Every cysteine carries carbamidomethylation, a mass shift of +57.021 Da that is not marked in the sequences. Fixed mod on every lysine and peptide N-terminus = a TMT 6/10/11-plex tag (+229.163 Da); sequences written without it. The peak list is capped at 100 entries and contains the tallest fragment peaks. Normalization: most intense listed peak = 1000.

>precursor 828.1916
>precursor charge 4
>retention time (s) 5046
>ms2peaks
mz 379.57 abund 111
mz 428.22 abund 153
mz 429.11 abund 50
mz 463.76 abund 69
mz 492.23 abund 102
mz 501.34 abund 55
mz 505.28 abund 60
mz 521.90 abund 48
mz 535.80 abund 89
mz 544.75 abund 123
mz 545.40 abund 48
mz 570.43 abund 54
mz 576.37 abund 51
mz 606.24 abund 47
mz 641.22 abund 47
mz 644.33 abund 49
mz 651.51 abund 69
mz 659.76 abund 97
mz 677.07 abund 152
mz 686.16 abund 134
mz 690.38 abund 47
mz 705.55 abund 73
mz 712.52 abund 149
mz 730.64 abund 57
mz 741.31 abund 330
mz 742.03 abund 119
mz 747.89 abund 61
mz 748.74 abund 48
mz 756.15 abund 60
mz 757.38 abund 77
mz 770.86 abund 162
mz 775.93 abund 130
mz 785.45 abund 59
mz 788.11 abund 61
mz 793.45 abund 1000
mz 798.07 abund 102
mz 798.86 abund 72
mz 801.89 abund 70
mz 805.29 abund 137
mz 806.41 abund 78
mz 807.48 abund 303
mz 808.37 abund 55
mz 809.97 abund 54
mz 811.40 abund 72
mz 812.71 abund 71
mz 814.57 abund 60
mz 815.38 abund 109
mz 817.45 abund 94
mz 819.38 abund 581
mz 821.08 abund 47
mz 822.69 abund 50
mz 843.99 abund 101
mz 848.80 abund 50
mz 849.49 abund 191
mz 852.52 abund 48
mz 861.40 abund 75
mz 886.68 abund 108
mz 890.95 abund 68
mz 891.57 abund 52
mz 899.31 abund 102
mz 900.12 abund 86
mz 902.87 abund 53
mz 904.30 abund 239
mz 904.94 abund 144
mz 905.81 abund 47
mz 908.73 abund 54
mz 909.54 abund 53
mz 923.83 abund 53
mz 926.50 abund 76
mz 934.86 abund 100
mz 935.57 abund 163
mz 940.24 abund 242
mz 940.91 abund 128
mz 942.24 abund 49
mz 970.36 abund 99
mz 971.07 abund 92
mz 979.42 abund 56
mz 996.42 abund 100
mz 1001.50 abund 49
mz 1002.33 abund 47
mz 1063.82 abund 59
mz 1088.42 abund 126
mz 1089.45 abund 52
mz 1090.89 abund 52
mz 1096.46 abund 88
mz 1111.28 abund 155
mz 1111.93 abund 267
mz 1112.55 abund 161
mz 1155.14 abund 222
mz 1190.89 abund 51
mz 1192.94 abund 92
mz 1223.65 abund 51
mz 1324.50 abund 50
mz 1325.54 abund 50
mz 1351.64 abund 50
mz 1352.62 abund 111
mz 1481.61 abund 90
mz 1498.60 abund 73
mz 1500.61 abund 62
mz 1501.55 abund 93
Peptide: VVPSGSSSASPNAAATTTAAAAAAAAAPHSGTK, probability 99%
Molecular formula: C134[13C]8H235N39[15N]2O49; Error: +0.2 ppm; Share of listed intensity explained: 25%; Bonds covered: 8 of 32; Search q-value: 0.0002; Source protein: Tubulinyl-Tyr carboxypeptidase 1 (Vash1, Q8C1W1); Location: 7-39; Protein's organism: Mus musculus; Measured neutral mass: 3308.737 Da
Labelled peaks: 379.57 y5^2+ | 926.50 y7 | 1352.62 y13 | 712.52 y14^2+ | 1111.93 y23^2+ | 1155.14 y24^2+ | 428.22 b2 | 1001.50 b9 | 1088.42 b10 | 807.48 b16^2+ | 1192.94 b26^2+ | 1112.55 b24-H2O^2+ | 815.38 a7 | 741.31 y23^3+ or y5-NH3 | 899.31 y18^2+ or b18-H2O^2+ | 934.86 y19^2+ or b19-H2O^2+ | 970.36 y20^2+ or b20-H2O^2+ | 429.11 b2 isotope | 1089.45 b10 isotope

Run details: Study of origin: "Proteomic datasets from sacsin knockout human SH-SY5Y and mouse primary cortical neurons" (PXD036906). Species: Mus musculus. Digested with trypsin. Fragment ions were generated by CID. Fragment masses are of low resolution, good to about 0.5 m/z.